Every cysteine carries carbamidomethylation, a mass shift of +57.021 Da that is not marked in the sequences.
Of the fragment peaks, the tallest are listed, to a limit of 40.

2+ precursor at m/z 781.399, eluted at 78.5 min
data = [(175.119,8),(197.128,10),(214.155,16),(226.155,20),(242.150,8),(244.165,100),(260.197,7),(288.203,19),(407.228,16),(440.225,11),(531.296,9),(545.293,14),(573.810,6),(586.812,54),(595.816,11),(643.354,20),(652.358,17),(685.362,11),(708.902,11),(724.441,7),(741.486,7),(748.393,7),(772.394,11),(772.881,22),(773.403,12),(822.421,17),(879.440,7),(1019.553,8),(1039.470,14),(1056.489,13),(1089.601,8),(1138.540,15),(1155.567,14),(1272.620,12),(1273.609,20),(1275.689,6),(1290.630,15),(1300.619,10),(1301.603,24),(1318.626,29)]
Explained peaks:
- a2, 214.155
- y2-H2O, 226.155
- b2, 242.150
- y2, 244.165
- y3, 407.228
- precursor-H2O 2+, 772.394
- precursor-NH3 2+, 772.881
- y8, 1019.553
- b9-NH3, 1039.470
- b9, 1056.489
- b10-NH3, 1138.540
- b10, 1155.567
- a11, 1290.630
- b11-H2O, 1300.619
- b11-NH3, 1301.603
- b11, 1318.626
Sequences that fit: {"QLADDLRDEVYPK": 0.90}
PTMs: none
Formula: C68H108N18O24
Cleavages seen: 5 of 12
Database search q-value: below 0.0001
Taxon: Ruegeria pomeroyi
Neutral mass: 1560.783 Da

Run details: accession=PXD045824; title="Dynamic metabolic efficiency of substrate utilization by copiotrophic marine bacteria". Species in the dataset: Alteromonas macleodii and Ruegeria pomeroyi DSS-3. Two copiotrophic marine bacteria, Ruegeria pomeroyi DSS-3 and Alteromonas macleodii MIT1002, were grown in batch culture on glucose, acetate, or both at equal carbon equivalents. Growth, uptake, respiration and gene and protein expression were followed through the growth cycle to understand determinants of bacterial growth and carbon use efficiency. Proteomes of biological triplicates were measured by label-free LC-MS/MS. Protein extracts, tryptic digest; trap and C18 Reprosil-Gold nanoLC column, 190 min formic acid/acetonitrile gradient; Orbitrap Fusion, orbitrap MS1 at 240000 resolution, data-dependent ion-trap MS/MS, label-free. Conditions of this sample: strain: DSS-3; material: cells; medium: glucose + acetate. Proteins were cut into peptides with trypsin. MS used: Orbitrap Fusion.